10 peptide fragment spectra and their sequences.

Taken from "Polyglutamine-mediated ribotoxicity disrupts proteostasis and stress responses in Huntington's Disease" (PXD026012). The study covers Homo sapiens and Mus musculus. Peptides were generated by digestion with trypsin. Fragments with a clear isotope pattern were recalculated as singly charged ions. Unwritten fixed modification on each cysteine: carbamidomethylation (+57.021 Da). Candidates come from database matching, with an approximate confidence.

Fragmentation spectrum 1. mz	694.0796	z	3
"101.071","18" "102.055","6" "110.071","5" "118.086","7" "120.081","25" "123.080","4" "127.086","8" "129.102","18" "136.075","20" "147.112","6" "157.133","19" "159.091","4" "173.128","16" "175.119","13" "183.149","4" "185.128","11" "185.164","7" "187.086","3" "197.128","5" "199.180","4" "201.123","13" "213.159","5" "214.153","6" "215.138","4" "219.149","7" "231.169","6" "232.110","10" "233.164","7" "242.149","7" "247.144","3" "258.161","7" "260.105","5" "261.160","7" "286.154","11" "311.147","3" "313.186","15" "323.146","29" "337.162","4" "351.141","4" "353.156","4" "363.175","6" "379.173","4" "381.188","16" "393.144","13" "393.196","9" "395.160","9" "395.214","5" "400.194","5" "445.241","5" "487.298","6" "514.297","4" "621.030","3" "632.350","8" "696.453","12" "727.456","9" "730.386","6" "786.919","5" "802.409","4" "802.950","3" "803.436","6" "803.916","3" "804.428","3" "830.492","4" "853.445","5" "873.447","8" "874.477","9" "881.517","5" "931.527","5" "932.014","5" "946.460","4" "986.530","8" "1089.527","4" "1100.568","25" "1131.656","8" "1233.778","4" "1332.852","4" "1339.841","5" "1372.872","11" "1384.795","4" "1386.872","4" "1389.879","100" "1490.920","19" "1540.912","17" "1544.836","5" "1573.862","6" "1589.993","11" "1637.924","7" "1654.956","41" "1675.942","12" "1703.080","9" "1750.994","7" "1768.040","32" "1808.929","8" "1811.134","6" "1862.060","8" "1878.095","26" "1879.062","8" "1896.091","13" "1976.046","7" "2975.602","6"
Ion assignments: {"y1": 175.119, "y5": 487.298, "y13": 1339.841, "y15": 1540.912, "y16": 1654.956, "y17": 1768.040, "y18": 1896.091, "b2": 185.128, "b3": 313.186, "y16-NH3": 1637.924, "y18-H2O": 1878.095, "y18-NH3": 1879.062, "a2": 157.133, "imm(Q)": 101.071}
Best hit: AIQLNSNSVQALLLKGAALR
Confidence: highly likely, 90%

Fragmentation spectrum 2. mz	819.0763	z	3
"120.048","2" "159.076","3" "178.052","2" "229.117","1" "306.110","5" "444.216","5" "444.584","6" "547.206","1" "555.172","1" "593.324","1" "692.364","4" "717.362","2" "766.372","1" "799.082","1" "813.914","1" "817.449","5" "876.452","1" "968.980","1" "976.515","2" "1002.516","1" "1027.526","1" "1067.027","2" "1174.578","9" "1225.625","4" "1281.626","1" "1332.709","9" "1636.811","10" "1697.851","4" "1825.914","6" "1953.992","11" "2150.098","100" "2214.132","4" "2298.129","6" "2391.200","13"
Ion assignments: {"y6": 692.364, "y10": 1174.578, "y14²⁺": 813.914, "y15": 1697.851, "y16": 1825.914, "y17": 1953.992, "y19": 2150.098, "b2": 159.076, "b3": 306.110, "b12": 1281.626, "y17-NH3²⁺": 968.980, "y19-NH3²⁺": 1067.027}
Best hit: SAM[Oxidation]PVQQARPAQPQEQPFVSSR
Confidence: highly likely, 90%

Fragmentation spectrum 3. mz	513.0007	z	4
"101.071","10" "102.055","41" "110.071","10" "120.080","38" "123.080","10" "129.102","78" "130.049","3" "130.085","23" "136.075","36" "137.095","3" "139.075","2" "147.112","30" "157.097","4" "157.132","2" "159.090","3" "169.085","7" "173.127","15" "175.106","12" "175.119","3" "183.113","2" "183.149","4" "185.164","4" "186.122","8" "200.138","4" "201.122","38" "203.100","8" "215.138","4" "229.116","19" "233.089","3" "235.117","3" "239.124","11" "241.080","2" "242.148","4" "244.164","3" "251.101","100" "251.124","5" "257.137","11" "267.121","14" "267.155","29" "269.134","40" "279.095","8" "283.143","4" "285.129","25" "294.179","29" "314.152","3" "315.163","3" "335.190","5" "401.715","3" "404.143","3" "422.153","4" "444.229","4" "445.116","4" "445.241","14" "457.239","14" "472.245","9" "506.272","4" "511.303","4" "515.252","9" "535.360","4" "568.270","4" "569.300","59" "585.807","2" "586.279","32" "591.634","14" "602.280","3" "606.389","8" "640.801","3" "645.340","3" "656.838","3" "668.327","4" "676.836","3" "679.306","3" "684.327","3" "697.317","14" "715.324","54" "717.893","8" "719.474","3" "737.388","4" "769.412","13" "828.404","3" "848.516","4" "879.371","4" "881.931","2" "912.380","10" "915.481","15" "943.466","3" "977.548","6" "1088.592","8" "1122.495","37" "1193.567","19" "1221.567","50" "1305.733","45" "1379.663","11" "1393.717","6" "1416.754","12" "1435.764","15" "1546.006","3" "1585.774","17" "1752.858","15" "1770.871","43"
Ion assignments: {"y1": 147.112, "y2": 294.179, "y3": 457.239, "y4": 586.279, "y5": 715.324, "y6": 828.404, "y9²⁺": 585.807, "y13": 1585.774, "y15": 1770.871, "b2": 279.095, "b8": 879.371, "b10": 1122.495, "b11": 1221.567, "y1-H2O": 129.102, "y1-NH3": 130.085, "y4-H2O": 568.270, "y4-NH3²⁺": 285.129, "y5-H2O": 697.317, "y11-NH3²⁺": 676.836, "y15-H2O": 1752.858, "b11-H2O²⁺": 602.280, "a2": 251.101, "a11": 1193.567, "internal GK": 186.122, "internal AK": 200.138, "internal GKE": 315.163, "internal EEY-H2O": 404.143, "internal EEY": 422.153, "imm(Q)": 101.071, "imm(E)": 102.055, "imm(F)": 120.080, "imm(Y)": 136.075}
Best hit: DYGKESQAKDVIEEYFK
Confidence: almost certain, 99%

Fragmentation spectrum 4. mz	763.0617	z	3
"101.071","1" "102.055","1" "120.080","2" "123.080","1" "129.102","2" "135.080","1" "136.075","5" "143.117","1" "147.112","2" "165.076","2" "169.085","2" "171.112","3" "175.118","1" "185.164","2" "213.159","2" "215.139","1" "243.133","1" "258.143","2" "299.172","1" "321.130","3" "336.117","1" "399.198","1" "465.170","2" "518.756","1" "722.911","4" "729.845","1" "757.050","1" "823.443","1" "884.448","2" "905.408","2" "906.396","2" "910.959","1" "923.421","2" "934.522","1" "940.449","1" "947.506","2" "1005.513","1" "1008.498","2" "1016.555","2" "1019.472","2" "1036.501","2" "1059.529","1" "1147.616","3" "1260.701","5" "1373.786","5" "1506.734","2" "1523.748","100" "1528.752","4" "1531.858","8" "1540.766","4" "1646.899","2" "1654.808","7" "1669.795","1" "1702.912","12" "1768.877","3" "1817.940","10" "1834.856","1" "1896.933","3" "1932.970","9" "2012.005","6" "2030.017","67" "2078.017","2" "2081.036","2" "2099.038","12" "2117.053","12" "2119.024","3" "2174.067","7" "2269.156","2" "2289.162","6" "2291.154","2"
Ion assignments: {"y1": 175.118, "y8": 947.506, "y10": 1147.616, "y11": 1260.701, "y12": 1373.786, "y13²⁺": 722.911, "y14": 1531.858, "y15²⁺": 823.443, "y16": 1702.912, "y17": 1817.940, "y18": 1932.970, "y19": 2030.017, "y20": 2117.053, "y21": 2174.067, "b2": 171.112, "b3": 258.143, "b20": 2012.005, "y20-H2O": 2099.038, "a2": 143.117, "precursor-H2O³⁺": 757.050, "imm(Y)": 136.075}
Best hit: LGSPDDGNSALLSLPGYRPTTR
Confidence: almost certain, 99%

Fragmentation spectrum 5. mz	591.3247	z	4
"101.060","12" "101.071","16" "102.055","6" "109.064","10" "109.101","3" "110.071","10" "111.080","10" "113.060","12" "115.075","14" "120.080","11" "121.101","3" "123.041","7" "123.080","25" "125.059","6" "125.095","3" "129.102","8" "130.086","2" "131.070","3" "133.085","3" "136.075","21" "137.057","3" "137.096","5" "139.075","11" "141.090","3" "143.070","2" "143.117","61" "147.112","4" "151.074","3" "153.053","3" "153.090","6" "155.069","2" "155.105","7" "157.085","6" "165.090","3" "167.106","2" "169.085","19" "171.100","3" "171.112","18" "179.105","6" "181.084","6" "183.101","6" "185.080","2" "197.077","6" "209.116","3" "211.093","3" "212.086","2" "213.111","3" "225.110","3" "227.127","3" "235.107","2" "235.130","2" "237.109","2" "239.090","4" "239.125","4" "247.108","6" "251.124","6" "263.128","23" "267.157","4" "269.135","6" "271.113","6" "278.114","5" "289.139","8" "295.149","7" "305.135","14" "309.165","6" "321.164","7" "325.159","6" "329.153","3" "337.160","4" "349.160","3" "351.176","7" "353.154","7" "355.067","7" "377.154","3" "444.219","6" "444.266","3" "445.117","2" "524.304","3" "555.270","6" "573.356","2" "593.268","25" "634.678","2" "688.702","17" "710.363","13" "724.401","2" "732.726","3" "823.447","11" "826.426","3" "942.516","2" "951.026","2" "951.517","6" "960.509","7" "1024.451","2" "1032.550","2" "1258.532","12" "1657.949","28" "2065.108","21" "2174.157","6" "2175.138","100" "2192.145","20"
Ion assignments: {"y1": 147.112, "y4": 524.304, "y6": 710.363, "y7": 823.447, "y8": 960.509, "y12²⁺": 724.401, "y14": 1657.949, "y16²⁺": 951.026, "y17²⁺": 1032.550, "y17³⁺": 688.702, "y18": 2192.145, "b2": 171.112, "y1-H2O": 129.102, "y1-NH3": 130.086, "y16-NH3²⁺": 942.516, "y18-H2O": 2174.157, "y18-NH3": 2175.138, "b4-H2O": 444.219, "a2": 143.117, "imm(Q)": 101.071, "imm(E)": 102.055, "imm(H)": 110.071, "imm(F)": 120.080, "imm(Y)": 136.075}
Best hit: AVQYNEPLKVFLHLADIYTK
Confidence: highly likely, 90%

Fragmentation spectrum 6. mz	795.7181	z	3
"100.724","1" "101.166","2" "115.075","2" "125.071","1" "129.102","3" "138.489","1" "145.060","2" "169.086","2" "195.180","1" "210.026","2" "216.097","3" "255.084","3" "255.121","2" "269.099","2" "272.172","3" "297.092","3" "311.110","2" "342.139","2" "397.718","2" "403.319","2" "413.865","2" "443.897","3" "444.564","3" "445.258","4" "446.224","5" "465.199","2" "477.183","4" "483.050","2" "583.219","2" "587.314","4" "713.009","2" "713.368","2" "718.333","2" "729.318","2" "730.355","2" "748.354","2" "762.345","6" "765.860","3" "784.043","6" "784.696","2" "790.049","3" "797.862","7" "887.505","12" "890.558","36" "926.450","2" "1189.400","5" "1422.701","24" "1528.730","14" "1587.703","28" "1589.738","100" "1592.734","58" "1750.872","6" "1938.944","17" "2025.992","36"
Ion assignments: {"y14": 1422.701, "y17": 1750.872, "y18²⁺": 926.450, "y19": 1938.944, "y20": 2025.992, "b2": 145.060, "y1-H2O": 129.102, "b4-H2O": 342.139, "precursor-NH3³⁺": 790.049}
Best hit: SGSQSSTSQLPSKSTSQASESSVK
Confidence: highly likely, 90%

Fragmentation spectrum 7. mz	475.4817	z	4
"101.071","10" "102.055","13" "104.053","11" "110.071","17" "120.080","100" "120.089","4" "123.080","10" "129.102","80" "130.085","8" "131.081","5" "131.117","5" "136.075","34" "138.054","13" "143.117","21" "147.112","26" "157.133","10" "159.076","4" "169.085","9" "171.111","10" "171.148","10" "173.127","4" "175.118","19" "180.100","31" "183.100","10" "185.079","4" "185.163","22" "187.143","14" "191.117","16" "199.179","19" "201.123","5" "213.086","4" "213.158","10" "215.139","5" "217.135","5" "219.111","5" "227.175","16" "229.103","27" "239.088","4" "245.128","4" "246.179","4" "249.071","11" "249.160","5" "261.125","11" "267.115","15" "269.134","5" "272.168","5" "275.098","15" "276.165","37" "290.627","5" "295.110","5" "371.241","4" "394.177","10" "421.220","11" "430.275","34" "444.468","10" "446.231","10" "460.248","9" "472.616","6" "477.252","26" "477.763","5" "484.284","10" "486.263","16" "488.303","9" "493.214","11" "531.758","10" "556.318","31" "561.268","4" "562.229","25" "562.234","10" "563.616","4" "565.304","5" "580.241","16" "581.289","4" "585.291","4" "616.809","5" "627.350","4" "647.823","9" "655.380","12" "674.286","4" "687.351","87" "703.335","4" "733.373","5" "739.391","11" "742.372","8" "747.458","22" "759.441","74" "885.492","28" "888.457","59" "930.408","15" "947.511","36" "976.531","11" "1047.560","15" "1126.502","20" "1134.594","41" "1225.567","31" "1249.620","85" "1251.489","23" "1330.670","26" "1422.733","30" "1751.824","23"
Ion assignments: {"y1": 175.118, "y2": 276.165, "y6": 759.441, "y8²⁺": 486.263, "y12²⁺": 703.335, "y15": 1751.824, "b2": 219.111, "a2": 191.117, "imm(E)": 102.055, "imm(M)": 104.053, "imm(F)": 120.080}
Best hit: FAM[Oxidation]KEM[Oxidation]GTPDVRIDTR
Confidence: almost certain, 99%

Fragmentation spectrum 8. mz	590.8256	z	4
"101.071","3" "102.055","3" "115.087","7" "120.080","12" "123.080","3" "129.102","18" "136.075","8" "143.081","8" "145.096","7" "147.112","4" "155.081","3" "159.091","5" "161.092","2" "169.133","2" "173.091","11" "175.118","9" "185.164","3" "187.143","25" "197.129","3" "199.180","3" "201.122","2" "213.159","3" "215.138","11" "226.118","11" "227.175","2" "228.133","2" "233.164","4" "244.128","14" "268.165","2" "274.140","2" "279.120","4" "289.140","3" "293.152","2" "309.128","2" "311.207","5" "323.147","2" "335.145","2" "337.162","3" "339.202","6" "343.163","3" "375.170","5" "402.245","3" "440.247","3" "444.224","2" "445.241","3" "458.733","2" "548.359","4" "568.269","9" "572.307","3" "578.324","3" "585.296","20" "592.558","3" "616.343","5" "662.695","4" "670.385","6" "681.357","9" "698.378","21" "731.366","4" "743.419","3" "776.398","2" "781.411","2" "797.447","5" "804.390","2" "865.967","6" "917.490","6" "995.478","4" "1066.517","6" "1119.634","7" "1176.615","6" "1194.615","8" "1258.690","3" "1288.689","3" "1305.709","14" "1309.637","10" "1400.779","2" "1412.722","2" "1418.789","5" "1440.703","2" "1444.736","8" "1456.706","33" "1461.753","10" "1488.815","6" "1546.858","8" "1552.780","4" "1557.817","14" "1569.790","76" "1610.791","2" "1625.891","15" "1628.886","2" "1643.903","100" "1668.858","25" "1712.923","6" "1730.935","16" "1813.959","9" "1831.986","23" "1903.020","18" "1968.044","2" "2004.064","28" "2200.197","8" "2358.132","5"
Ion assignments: {"y1": 175.118, "y9": 1119.634, "y10": 1305.709, "y11": 1418.789, "y13": 1546.858, "y14": 1643.903, "y15": 1730.935, "y15²⁺": 865.967, "y16": 1831.986, "y17": 1903.020, "y18": 2004.064, "b2": 143.081, "b3": 244.128, "y10-NH3": 1288.689, "y11-H2O": 1400.779, "y14-H2O": 1625.891, "y15-H2O": 1712.923, "y16-H2O": 1813.959, "y20-H2O": 2200.197, "b3-H2O": 226.118, "b4-H2O": 339.202, "b5-H2O": 440.247, "a2": 115.087, "internal AT-CO": 145.096, "internal PG": 155.081, "internal AT": 173.091, "internal TI-CO": 187.143, "internal TI-H2O": 197.129, "internal VT": 201.122, "internal TI": 215.138, "internal TAT": 274.140, "imm(F)": 120.080, "imm(W)": 159.091}
Best hit: AATITATSPGALWGLDRVTFRR
Confidence: almost certain, 99%

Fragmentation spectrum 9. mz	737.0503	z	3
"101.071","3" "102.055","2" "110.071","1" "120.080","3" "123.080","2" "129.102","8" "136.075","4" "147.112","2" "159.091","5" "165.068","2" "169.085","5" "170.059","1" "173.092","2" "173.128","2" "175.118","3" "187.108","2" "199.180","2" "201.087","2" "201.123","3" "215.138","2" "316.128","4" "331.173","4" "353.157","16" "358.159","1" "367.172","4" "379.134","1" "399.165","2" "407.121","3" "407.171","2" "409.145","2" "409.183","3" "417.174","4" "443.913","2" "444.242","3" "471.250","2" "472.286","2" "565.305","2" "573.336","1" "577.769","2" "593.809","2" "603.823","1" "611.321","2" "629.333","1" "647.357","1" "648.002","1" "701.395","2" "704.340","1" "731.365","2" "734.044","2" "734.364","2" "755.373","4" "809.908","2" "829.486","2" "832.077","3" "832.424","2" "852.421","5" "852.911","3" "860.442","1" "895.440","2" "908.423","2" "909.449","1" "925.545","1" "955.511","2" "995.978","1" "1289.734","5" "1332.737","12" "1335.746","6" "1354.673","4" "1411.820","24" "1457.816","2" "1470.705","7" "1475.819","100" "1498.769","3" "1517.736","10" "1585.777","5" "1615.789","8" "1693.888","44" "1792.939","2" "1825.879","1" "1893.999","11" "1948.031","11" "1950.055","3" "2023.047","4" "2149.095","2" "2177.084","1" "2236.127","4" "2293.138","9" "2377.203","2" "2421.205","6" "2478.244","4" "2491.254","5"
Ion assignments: {"y1": 175.118, "y6": 611.321, "y16": 1693.888, "y17": 1792.939, "y18": 1893.999, "y19": 2023.047, "b2": 316.128, "b3": 417.174, "b13": 1470.705, "b3-H2O": 399.165, "b8-H2O": 909.449, "precursor-NH3³⁺": 731.365, "imm(Q)": 101.071, "imm(E)": 102.055, "imm(W)": 159.091}
Best hit: WETVPVSQSLQTNKGPQPGR
Confidence: highly likely, 90%

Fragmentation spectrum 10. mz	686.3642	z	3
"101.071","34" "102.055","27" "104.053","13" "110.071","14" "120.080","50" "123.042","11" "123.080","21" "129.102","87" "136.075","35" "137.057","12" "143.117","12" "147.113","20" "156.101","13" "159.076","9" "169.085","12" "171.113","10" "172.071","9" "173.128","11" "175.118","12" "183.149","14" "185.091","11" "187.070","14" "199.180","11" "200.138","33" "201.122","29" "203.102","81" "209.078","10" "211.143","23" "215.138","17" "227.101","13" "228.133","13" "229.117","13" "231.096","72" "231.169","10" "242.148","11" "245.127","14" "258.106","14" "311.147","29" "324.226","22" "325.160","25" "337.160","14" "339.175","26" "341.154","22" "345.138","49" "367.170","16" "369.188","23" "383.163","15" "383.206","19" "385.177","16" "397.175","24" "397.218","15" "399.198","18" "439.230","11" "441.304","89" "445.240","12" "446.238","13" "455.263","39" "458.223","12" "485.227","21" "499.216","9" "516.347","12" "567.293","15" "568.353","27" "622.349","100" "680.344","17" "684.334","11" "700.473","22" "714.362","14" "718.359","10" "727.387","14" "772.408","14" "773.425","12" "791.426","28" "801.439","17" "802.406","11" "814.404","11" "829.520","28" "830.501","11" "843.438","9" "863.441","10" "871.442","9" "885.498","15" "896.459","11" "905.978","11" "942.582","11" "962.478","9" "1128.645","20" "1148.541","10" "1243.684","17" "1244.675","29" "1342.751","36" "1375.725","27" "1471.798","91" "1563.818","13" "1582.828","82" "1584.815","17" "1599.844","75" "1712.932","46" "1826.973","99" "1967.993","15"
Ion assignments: {"y1": 147.113, "y4": 516.347, "y6": 700.473, "y7": 829.520, "y8": 942.582, "y10": 1128.645, "y11": 1243.684, "y11²⁺": 622.349, "y12": 1342.751, "y13": 1471.798, "y14": 1599.844, "y15": 1712.932, "y16": 1826.973, "b2": 231.096, "b3": 345.138, "b4": 458.223, "b7": 814.404, "y1-H2O": 129.102, "y13-H2O²⁺": 727.387, "y14-NH3": 1582.828, "y14-H2O²⁺": 791.426, "a2": 203.102, "imm(Q)": 101.071, "imm(E)": 102.055}
Best hit: TENLQEVDGEIEALLQKK
Confidence: almost certain, 99%